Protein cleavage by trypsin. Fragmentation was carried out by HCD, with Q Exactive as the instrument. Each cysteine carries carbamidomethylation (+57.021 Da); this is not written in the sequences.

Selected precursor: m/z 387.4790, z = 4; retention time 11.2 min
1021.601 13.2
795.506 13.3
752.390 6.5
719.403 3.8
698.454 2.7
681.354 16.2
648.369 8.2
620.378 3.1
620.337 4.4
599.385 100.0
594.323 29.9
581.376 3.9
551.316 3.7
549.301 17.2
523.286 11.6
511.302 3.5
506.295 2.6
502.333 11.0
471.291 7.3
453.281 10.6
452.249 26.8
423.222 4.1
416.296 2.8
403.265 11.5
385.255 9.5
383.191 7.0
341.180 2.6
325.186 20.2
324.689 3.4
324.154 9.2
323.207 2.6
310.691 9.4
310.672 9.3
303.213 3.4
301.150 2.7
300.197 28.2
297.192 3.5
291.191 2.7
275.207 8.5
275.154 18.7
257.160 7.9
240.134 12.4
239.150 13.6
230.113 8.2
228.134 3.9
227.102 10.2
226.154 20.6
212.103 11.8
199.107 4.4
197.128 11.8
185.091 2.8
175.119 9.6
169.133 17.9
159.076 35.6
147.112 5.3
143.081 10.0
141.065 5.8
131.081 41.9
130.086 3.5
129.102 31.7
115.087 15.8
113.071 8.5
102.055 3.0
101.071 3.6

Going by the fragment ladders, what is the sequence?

Precursor m/z = 387.4790, charge = 4+, neutral mass = 1545.887 Da.

y ladder as read from the C-terminus, with water plus a proton (19.018) as the base:
y1 147.112: +128.094 = K
y2 275.207: +128.095 = K
y3 403.265: +128.058 = Q
y4 502.333: +99.068 = V
y5 599.385: +97.052 = P
y6 698.454: +99.069 = V
y7 795.506: +97.052 = P
y9 1021.601: +226.095 = a gap (could be E + P, in either order)
MH+ minus the last y ion: 525.29 = a gap of unknown composition

b series from the N-terminal end, starting value H+ (1.007):
b2 159.076: +158.069 = a gap (could be A + S, or G + T, in either order)
b3 230.113: +71.037 = A
b4 301.150: +71.037 = A
b 752.390: +451.240 = a gap of unknown composition

Joining the ladders at b 301.150 and y 1021.601: 225.15 = a gap (could be K + P, in either order)

Together the steps give (158.069 Da)AA(225.15 Da)(226.095 Da)PVPVQKK, with each open stretch written as its mass.

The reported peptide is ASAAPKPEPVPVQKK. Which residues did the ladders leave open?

AS weighs 158.069, for the gap of 158.069.
PK weighs 225.148, for the gap of 225.15.
PE weighs 226.095, for the gap of 226.095.
Peptide mass: 1545.888 Da (calculated).

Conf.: firm
Ions assigned:
ion	m/z
imm Q	101.07
imm E	102.06
int. AA-CO	115.09
y1-H2O	129.10
y1-NH3	130.09
a2	131.08
b2-H2O	141.07
int. AA	143.08
y1	147.11
b2	159.08
int. PV-CO	169.13
int. PV	197.13
int. PE-CO	199.11
b3-H2O	212.10
int. PK	226.15
int. PE	227.10
int. VQ	228.13
b3	230.11
int. AAP	240.13
int. QK	257.16
y2	275.21
int. APK	297.19
y5^2	300.20
b4	301.15
int. PKP	323.21
int. PEP	324.15
int. PVQ	325.19
y3-H2O	385.26
y3	403.27
int. PEPV	423.22
int. PKPE	452.25
int. PVQK	453.28
y4	502.33
y9^2	511.30
b11^2	523.29
int. PKPEP	549.30
y5	599.39
int. PKPEPV	648.37
y6	698.45
b8	752.39
y7	795.51
y9	1021.60